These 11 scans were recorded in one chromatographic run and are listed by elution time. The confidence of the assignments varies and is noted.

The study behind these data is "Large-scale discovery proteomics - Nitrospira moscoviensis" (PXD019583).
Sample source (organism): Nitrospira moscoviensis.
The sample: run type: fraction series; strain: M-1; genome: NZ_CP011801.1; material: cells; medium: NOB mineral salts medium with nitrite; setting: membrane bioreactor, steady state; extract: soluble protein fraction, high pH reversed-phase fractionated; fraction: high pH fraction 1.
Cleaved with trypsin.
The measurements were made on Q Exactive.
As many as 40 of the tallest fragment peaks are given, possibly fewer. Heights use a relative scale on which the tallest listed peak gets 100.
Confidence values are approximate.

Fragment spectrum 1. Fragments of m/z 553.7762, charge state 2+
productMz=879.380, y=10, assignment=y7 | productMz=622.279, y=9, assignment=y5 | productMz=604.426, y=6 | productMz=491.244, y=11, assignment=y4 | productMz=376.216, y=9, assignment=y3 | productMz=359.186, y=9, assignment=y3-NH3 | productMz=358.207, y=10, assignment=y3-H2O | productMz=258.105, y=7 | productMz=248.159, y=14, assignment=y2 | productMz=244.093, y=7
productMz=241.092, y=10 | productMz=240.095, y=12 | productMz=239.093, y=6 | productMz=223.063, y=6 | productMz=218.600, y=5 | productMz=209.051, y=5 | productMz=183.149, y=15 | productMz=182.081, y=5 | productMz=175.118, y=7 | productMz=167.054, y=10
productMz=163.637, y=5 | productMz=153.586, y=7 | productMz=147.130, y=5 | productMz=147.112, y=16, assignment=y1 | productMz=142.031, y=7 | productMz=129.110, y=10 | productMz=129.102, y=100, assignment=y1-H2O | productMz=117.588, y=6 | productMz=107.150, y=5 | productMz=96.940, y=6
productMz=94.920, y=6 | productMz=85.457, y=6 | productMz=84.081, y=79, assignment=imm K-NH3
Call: KVEQMN[Deamidated]QTK
Assignment confidence: 99%
Lower-ranked matches: none
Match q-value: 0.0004
Protein match: Small ribosomal subunit protein uS19 (rpsS, A0A0K2G9L0)
Measured neutral mass: 1105.538 Da
Residues whose order the peaks leave open: K1-V2, E3-Q4

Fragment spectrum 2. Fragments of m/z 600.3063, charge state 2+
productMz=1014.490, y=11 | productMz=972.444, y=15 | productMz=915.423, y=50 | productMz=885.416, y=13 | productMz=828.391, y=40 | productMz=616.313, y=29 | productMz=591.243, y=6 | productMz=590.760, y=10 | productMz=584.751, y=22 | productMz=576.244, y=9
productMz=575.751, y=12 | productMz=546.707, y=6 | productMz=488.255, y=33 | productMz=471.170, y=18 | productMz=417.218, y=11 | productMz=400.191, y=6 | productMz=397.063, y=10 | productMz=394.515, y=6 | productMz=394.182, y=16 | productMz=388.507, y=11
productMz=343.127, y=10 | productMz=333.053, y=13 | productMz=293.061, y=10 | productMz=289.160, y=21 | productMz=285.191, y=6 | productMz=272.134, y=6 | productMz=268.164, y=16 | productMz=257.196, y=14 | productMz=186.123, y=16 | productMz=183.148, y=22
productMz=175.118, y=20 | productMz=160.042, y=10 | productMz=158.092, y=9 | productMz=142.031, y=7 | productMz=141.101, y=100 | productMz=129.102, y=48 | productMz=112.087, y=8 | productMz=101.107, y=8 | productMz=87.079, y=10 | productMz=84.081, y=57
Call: no confident match
Measured neutral mass: 1198.598 Da

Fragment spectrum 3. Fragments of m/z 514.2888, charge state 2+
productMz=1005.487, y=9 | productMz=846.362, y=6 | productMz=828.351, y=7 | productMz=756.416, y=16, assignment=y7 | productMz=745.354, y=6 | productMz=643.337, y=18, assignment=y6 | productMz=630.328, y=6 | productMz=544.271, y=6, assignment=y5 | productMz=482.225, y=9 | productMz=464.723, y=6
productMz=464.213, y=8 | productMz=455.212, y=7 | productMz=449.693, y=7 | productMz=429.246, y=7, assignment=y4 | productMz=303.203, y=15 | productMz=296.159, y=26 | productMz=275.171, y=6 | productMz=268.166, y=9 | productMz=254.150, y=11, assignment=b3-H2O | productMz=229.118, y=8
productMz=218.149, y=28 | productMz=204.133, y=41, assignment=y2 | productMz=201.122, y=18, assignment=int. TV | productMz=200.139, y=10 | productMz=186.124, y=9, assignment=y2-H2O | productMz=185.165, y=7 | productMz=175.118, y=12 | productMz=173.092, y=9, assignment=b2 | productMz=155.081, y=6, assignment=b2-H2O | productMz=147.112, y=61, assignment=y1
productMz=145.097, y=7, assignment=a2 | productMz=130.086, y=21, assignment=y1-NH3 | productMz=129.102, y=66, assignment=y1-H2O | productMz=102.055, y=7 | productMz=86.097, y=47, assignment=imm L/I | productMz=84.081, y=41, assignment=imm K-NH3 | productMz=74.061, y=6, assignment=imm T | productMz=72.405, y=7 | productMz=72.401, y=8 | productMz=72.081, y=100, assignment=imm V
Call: ATVIVDKN[Ammonia-loss]GK
Assignment confidence: 70%
Lower-ranked matches: none
Measured neutral mass: 1026.563 Da

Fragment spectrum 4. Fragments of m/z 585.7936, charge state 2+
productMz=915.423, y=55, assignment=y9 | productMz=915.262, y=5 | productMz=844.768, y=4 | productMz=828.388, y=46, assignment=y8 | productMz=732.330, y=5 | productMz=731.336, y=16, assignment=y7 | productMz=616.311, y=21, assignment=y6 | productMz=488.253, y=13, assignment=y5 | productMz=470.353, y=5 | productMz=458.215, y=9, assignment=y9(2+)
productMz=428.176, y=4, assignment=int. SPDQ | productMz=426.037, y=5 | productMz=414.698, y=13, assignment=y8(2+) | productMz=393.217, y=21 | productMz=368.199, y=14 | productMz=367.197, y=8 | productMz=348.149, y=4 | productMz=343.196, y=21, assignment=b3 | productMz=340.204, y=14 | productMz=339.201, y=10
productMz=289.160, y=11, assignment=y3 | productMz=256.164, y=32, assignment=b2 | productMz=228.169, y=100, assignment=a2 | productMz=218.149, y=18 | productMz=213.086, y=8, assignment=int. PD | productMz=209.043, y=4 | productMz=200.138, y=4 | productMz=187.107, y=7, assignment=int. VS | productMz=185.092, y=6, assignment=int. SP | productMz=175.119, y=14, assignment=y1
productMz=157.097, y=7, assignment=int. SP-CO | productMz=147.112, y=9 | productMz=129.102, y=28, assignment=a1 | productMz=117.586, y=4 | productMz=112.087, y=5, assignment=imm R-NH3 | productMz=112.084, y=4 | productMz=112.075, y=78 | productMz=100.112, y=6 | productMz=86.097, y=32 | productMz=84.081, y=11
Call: K[Formyl]VSPDQAQGGR
Assignment confidence: 60%
Lower-ranked matches: [Formyl]-KVSPDQAQGGR, probability 25%
Measured neutral mass: 1169.573 Da

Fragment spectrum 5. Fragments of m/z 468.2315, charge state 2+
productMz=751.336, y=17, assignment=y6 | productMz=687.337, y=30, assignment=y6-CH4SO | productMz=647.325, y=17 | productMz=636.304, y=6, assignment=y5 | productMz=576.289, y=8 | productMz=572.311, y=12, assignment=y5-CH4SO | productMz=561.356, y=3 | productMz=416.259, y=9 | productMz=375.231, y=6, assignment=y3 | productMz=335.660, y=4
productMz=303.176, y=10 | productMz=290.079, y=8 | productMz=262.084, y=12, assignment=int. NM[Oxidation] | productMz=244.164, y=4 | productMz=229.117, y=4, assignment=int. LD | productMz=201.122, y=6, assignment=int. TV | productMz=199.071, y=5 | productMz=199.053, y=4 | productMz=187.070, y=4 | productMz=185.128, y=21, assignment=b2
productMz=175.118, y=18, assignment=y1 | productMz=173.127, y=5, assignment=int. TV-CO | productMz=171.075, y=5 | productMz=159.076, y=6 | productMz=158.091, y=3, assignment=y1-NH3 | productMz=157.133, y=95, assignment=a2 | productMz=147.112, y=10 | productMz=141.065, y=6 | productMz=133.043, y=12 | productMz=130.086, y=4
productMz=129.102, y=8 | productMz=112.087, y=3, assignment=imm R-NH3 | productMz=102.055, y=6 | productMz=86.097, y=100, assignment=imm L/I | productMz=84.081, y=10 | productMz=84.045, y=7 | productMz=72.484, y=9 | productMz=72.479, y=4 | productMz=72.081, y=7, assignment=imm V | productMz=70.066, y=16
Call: ALDNM[Oxidation]TVR
Assignment confidence: 98%
Lower-ranked matches: none
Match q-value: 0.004
Protein match: Peroxiredoxin (bcp3, A0A0K2GCR5)
Measured neutral mass: 934.448 Da
Termini: one end was not made by the enzyme
Residues whose order the peaks leave open: A1-L2, N4-M5, T6-V7

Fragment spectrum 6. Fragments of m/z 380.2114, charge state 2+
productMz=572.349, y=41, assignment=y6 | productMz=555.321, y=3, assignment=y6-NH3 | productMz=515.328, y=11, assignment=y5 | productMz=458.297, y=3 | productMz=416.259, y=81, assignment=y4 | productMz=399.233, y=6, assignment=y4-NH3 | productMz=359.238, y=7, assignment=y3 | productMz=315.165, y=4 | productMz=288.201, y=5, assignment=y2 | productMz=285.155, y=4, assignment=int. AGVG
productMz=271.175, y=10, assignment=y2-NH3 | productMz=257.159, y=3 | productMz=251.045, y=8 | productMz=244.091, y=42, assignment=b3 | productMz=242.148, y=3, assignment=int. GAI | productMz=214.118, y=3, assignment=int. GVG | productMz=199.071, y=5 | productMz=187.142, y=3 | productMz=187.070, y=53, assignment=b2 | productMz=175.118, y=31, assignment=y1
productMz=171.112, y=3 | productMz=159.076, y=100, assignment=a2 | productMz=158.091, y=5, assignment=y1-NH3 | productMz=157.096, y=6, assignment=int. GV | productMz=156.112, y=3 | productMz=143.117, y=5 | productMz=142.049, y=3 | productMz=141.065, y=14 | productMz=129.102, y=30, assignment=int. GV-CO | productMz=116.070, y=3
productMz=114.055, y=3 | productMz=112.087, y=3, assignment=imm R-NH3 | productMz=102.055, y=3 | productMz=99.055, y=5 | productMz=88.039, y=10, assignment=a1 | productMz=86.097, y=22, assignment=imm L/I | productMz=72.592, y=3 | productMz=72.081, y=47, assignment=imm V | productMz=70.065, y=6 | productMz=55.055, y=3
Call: DAGVGAIR as its M+1 isotope
Assignment confidence: 99%
Lower-ranked matches: none
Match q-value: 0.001
Protein match: Anhydro-N-acetylmuramic acid kinase (anmK, A0A0K2G7A3)
Measured neutral mass: 758.408 Da (M+1 peak)
Residues whose order the peaks leave open: D1-A2

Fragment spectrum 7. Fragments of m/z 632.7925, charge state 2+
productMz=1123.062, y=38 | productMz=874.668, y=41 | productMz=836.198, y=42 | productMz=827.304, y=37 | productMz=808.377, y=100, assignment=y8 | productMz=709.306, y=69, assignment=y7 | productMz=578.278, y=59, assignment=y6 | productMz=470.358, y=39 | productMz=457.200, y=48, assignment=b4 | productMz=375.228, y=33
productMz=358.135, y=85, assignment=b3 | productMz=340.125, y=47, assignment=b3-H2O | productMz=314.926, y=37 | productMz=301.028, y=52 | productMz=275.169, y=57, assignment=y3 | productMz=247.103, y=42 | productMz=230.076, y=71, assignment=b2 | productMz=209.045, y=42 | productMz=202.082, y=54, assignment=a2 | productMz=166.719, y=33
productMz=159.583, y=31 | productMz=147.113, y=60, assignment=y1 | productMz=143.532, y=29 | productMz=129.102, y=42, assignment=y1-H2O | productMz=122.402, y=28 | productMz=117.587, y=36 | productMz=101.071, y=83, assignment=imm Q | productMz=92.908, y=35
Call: [Carbamidomethyl]-DGQVVMSSEGAK
Assignment confidence: 60%
Lower-ranked matches: D[Carbamidomethyl]GQVVMSSEGAK, probability 10%
Measured neutral mass: 1263.570 Da

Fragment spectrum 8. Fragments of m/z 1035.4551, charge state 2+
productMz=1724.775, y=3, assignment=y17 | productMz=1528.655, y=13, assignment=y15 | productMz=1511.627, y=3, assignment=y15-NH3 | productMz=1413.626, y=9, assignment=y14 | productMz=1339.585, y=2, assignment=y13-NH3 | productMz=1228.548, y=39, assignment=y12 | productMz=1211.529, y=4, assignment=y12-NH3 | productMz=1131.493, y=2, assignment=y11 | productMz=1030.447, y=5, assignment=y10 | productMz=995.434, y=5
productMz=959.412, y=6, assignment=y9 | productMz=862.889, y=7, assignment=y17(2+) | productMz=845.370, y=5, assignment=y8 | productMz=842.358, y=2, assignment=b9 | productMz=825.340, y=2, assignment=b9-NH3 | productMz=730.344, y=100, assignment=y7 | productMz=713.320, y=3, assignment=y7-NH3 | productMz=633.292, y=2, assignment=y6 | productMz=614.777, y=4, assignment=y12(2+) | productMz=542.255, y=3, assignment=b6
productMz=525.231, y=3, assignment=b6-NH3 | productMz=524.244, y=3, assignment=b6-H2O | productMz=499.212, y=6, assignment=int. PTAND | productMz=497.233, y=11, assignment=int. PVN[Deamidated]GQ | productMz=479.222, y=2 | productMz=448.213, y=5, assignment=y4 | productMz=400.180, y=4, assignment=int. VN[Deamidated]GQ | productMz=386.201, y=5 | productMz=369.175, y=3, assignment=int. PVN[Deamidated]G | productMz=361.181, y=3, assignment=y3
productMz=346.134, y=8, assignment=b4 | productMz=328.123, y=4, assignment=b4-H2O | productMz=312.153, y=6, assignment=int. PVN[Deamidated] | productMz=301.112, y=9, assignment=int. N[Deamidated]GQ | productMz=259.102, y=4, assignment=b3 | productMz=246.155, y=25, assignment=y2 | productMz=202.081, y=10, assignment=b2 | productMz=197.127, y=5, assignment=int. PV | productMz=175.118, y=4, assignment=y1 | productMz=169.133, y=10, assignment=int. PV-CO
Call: NSGSPVN[Deamidated]GQPTANDPGQSDAR
Assignment confidence: 99%
Lower-ranked matches: none
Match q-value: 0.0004
Protein match: Uncharacterized protein (NITMOv2_0568, A0A0K2G824)
Measured neutral mass: 2068.896 Da
Residues whose order the peaks leave open: N1-S2, P5-V6, G8-Q9, G16-Q17

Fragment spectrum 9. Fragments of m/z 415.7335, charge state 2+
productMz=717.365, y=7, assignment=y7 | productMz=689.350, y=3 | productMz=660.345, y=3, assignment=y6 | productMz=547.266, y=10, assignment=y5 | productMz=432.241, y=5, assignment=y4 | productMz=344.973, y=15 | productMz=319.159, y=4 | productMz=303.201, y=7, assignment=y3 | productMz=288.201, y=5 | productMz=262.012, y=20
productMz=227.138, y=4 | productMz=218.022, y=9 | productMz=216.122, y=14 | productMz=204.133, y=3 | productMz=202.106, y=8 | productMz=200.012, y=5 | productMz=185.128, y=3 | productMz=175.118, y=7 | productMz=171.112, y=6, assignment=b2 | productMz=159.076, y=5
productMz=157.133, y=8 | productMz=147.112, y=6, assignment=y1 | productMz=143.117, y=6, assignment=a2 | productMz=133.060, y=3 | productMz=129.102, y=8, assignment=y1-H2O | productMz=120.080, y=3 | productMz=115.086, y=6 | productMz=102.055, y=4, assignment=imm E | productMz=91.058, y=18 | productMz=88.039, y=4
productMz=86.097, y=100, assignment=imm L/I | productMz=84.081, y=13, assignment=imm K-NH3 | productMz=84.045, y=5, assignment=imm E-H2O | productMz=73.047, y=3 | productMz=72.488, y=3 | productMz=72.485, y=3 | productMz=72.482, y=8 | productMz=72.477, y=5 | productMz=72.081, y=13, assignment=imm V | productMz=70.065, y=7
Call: LGLN[Deamidated]EGVK
Assignment confidence: 90%
Lower-ranked matches: none
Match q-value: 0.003
Protein match: Putative NADH-quinone oxidoreductase, subunit G (NITMOv2_0163, A0A0K2G6N0)
Measured neutral mass: 829.452 Da
Residues whose order the peaks leave open: G6-V7

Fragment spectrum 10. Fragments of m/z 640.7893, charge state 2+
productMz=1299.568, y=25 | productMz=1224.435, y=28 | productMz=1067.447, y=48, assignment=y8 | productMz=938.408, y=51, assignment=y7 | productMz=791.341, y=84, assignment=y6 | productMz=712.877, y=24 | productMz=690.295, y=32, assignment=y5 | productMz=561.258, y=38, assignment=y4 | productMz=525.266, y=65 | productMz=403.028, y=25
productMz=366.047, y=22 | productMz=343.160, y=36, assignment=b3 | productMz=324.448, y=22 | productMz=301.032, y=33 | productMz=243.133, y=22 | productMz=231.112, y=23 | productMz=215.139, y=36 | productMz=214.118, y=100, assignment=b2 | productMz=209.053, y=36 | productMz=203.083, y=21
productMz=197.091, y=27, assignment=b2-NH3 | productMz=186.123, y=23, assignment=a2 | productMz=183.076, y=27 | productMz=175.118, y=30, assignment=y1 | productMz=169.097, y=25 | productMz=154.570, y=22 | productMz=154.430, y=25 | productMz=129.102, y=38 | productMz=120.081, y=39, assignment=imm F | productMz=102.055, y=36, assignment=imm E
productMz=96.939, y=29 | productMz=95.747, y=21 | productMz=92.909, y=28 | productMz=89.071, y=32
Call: VNEFTEE[Carbamidomethyl]AER
Assignment confidence: 35%
Lower-ranked matches: VNEFTEEAE[Carbamidomethyl]R, probability 35%
Measured neutral mass: 1279.564 Da

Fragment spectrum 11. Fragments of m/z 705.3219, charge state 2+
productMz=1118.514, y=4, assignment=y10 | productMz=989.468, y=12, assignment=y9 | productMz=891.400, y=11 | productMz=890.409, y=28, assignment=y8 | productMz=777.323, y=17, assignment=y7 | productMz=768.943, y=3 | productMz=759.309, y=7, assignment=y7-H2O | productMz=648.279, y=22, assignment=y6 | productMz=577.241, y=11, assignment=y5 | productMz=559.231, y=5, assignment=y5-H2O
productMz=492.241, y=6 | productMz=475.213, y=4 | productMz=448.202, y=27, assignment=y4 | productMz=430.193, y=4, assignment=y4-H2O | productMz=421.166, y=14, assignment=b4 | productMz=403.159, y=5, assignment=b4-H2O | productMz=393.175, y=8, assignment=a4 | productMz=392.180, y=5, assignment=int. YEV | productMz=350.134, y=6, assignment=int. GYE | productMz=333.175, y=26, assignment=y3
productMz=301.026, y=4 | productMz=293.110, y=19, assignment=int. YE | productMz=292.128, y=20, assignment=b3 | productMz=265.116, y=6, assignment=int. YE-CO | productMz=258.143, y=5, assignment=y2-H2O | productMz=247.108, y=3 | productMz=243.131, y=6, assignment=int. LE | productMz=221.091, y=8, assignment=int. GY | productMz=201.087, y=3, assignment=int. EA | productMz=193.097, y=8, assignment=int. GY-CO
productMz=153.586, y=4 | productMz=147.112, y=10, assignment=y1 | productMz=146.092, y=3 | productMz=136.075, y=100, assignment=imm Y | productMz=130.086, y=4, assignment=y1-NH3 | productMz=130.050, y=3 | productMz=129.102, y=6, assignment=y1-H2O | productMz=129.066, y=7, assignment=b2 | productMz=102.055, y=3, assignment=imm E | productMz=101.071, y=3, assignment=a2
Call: AGYEVLEAEN[Deamidated]GEK
Assignment confidence: 99%
Lower-ranked matches: none
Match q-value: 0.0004
Protein match: Putative Response regulator, CheY-like (NITMOv2_4091, A0A0K2GHP0)
Measured neutral mass: 1408.629 Da
Residues whose order the peaks leave open: A1-G2, G11-E12